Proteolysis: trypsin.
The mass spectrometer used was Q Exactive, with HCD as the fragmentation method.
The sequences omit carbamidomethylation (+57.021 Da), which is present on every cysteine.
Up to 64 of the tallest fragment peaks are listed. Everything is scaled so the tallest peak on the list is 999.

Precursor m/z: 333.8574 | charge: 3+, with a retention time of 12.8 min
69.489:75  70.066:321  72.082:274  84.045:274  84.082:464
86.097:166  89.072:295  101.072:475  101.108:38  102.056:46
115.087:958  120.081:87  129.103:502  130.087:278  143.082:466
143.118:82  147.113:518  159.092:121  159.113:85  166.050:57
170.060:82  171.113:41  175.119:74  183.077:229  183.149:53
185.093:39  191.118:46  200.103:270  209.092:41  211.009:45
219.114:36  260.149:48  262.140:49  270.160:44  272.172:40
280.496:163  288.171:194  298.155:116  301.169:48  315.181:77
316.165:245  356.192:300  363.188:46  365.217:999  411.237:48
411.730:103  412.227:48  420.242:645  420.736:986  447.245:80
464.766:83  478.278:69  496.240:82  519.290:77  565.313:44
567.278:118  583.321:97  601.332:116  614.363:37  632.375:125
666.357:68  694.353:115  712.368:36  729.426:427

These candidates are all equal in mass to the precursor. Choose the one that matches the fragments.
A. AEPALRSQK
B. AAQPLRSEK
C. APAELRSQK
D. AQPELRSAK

Choose B, AAQPLRSEK. The b and y ion matches total 2 for A, 9 for B, 2 for C and 3 for D.

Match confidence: very strong, 99%
Labelled peaks: 147.113 [y1]; 363.188 [y3]; 519.290 [y4]; 260.149 [y4^2]; 632.375 [y5]; 729.426 [y6]; 365.217 [y6^2]; 464.766 [y8^2]; 143.082 [b2]; 129.103 [y1-H2O]; 130.087 [y1-NH3]; 614.363 [y5-H2O]; 420.242 [y7-H2O^2]; 420.736 [y7-NH3^2]; 115.087 [a2]; 200.103 [int AQ]; 583.321 [int PLRSE]; 70.066 [P immonium]; 84.045 [E-H2O immonium]; 84.082 [K-NH3 immonium]; 86.097 [L/I immonium]; 101.072 [Q immonium]; 101.108 [K immonium]; 102.056 [E immonium]